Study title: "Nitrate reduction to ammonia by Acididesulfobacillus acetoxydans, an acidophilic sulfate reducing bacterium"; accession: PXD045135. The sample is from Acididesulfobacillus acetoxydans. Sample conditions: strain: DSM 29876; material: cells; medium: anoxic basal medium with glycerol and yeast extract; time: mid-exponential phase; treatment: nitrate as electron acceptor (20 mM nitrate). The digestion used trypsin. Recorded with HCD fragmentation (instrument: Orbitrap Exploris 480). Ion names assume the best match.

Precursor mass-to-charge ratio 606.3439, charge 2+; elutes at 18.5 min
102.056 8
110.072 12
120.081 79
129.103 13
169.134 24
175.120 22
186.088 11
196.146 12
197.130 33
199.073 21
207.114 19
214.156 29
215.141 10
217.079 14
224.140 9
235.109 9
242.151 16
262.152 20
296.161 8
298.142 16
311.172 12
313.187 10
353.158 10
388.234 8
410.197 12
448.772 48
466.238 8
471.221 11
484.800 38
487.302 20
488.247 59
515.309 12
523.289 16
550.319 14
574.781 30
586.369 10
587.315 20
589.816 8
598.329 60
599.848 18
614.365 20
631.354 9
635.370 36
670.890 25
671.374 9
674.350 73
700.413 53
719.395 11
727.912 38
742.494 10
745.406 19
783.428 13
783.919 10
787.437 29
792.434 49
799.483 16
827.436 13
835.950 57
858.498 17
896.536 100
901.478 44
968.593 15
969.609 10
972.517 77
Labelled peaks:
102.056,a1
175.120,y1
199.073,b2-H2O
298.142,b3-H2O
311.172,internal PVN
388.234,y3
448.772,y8++
487.302,y4
586.369,y5
700.413,y6
799.483,y7
896.536,y8
Best hit: ESVPVNVVVNR
Confidence in the match: 99%
Runners-up: nothing close
PTMs: none | Explained intensity: 21% | Source protein: CobQ/CobB/MinD/ParA nucleotide binding domain protein (DEACI_0253, A0A8S0X160) | Organism: Acididesulfobacillus acetoxydans | Precursor neutral mass: 1210.673 Da | Order not shown by the fragments: E1-V3, V9-N10
Probable second peptide in the scan: QLANLSVPESR/2 at m/z 607.33, with b2 242.151, y2 262.152, b3 313.187, y4 488.247, y5 587.315, y6 674.350, y7 787.437, y8 901.478, y9 972.517